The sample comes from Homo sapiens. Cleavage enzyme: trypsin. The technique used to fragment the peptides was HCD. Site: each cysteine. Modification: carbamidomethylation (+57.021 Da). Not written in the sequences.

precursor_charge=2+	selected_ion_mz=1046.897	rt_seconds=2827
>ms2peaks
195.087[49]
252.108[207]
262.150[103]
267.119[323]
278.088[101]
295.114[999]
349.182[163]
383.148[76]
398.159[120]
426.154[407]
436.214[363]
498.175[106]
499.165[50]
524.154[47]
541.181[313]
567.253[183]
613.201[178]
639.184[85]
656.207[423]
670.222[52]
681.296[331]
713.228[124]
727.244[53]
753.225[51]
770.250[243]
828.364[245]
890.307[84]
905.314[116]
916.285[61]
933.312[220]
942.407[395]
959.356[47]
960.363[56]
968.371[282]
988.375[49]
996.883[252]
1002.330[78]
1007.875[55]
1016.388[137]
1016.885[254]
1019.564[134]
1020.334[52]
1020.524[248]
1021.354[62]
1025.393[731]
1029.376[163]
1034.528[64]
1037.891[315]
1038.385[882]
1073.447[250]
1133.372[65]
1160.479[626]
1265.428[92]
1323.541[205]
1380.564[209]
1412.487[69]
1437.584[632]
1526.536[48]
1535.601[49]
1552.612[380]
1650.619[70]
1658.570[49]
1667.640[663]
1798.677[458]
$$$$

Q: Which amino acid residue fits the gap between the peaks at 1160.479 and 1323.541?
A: The two peaks differ by 163.062; this matches tyrosine (Y), residue mass 163.063.

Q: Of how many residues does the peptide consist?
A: 19 residues.

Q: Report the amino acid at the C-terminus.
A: It is arginine (R).

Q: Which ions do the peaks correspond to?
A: 262.150 [y2]; 349.182 [y3]; 436.214 [y4]; 567.253 [y5]; 681.296 [y6]; 828.364 [y7]; 942.407 [y8]; 1073.447 [y9]; 1160.479 [y10]; 1323.541 [y11]; 1380.564 [y12]; 1437.584 [y13]; 1552.612 [y14]; 1667.640 [y15]; 1798.677 [y16]; 968.371 [y17 2+]; 996.883 [y18 2+]; 295.114 [b3]; 426.154 [b4]; 541.181 [b5]; 656.207 [b6]; 713.228 [b7]; 770.250 [b8]; 933.312 [b9]; 1265.428 [b12]; 1412.487 [b13]; 1526.536 [b14]; 1650.619 [y15-NH3]; 988.375 [y18-NH3 2+]; 1002.330 [b10-H2O]; 1133.372 [b11-H2O]; 267.119 [a3]; 398.159 [a4]; 905.314 [a9]; 1037.891 [p-H2O 2+]; 1038.385 [p-NH3 2+]; 195.087 [int(GH)]

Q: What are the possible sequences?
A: (+43.01)-GGHMDDGGYSMNFNMSSSR
Assignment confidence: high
Could also be: none found

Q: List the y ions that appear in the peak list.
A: y2, y3, y4, y5, y6, y7, y8, y9, y10, y11, y12, y13, y14, y15, y16, y17 and y18.

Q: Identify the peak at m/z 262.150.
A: The signal at m/z 262.150 corresponds to y2, namely the last 2 residues (SR), charge 1+.